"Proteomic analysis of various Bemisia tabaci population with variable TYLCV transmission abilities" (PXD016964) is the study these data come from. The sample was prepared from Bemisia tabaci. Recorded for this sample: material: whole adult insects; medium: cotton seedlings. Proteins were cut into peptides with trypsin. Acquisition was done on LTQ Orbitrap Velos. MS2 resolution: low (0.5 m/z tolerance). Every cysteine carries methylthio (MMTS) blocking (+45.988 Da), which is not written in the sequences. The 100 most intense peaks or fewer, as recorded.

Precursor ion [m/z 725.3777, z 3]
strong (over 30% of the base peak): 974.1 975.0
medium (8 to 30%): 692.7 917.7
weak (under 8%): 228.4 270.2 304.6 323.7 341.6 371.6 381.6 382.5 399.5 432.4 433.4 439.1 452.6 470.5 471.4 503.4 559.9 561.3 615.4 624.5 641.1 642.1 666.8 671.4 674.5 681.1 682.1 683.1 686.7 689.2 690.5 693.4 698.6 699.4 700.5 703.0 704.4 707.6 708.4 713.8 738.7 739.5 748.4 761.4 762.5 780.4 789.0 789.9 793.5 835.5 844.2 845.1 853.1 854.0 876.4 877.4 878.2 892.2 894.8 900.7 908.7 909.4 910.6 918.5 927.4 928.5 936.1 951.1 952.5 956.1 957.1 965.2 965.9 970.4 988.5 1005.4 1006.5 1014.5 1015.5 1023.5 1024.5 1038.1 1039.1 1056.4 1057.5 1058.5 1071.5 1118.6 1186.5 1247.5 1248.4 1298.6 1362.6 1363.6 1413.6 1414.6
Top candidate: VKLEQTLDELEDSLEREK
Posterior probability: 0.99
Other candidates: -
Modified residues: none
Chemical formula: C92H156N24O36
Bonds covered: 11 of 17
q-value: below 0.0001
Source protein: Myosin heavy chain, muscle (BEMITA_LOCUS1370, A0A9P0A0Z4)
What each peak is:
- y9(2+), 559.9
- y10(2+), 624.5
- a6, 671.4
- y17(3+), 692.7
- y6, 761.4
- y6+i, 762.5
- y13(2+), 789.0
- y14(2+), 853.1
- y7, 876.4
- y7+i, 877.4
- y15(2+), 917.7
- b8, 927.4
- b8+i, 928.5
- y16(2+), 974.1
- y8, 1005.4
- y8+i, 1006.5
- b17(2+), 1014.5
- y17(2+), 1038.1